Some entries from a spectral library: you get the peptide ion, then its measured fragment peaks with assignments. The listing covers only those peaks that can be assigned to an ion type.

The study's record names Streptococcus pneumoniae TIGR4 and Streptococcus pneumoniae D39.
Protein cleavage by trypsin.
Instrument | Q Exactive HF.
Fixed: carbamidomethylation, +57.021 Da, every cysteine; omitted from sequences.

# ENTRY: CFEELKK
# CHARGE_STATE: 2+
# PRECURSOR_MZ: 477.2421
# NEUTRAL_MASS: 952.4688
m/z	Abundance	Annotation
84.08	39	imm K-NH3
86.10	24	imm L/I
102.06	15	imm E
120.08	36	imm F
129.10	100	y1-H2O
130.09	35	y1-NH3
133.04	39	a1
147.11	48	y1
275.21	14	y2
280.11	60	a2
308.10	11	b2
388.29	10	y3
397.22	12	y6^2
437.15	11	b3
646.37	14	y5
Conf.: 98%